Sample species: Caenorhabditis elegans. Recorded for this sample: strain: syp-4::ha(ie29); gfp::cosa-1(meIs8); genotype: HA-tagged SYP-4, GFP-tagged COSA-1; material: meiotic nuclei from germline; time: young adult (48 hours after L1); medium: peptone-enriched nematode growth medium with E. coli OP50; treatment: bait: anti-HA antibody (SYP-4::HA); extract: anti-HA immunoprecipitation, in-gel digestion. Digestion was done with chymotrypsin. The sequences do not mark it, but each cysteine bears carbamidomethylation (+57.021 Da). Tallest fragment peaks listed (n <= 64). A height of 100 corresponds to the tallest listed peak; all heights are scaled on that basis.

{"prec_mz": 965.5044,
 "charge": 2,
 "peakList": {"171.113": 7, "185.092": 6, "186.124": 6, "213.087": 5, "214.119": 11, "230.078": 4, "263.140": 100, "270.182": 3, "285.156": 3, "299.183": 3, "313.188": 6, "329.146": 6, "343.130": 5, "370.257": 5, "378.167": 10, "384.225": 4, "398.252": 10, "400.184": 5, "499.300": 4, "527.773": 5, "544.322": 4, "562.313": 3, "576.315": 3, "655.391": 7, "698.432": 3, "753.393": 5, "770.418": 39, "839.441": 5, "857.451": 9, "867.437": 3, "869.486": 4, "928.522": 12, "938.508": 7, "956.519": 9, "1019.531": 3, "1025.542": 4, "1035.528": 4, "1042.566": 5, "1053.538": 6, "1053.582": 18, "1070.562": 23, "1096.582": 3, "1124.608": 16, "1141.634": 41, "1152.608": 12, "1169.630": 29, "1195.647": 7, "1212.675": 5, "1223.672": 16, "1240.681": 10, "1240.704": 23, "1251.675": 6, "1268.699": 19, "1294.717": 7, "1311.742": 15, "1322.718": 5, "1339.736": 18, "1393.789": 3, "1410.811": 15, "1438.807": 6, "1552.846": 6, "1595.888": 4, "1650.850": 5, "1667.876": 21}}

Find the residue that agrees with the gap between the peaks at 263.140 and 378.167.
It works out to 115.027, which fits aspartate (D) (residue mass 115.027).

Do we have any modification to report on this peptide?
No modifications to list.

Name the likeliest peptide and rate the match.
RAAVEKDSVNVVAVNDPF
How sure: high, 99%
Next best: none in contention

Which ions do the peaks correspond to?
[(263.140, "y2"), (378.167, "y3"), (299.183, "b3"), (398.252, "b4"), (655.391, "b6"), (770.418, "b7"), (857.451, "b8"), (956.519, "b9"), (1070.562, "b10"), (1169.630, "b11"), (1268.699, "b12"), (1339.736, "b13"), (1438.807, "b14"), (1552.846, "b15"), (1667.876, "b16"), (753.393, "b7-NH3"), (839.441, "b8-H2O"), (938.508, "b9-H2O"), (1053.538, "b10-NH3"), (1152.608, "b11-NH3"), (576.315, "b11-H2O(2+)"), (1251.675, "b12-NH3"), (1322.718, "b13-NH3"), (1650.850, "b16-NH3"), (370.257, "a4"), (928.522, "a9"), (1042.566, "a10"), (1141.634, "a11"), (1240.704, "a12"), (1311.742, "a13"), (1410.811, "a14"), (171.113, "internal AV"), (185.092, "internal DP-CO"), (186.124, "internal VN-CO"), (213.087, "internal DP"), (214.119, "internal VN"), (230.078, "internal ND"), (270.182, "internal VVA"), (285.156, "internal AVN"), (313.188, "internal VNV"), (329.146, "internal VND"), (384.225, "internal NVVA"), (400.184, "internal AVND")]

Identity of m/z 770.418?
That's b7 at m/z 770.418, in other words the first 7 residues (RAAVEKD), charge 1+.

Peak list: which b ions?
b3, b4, b6, b7, b8, b9, b10, b11, b12, b13, b14, b15 and b16.

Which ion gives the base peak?
At m/z 263.140: y2, corresponding to the last 2 residues (PF), charge 1+.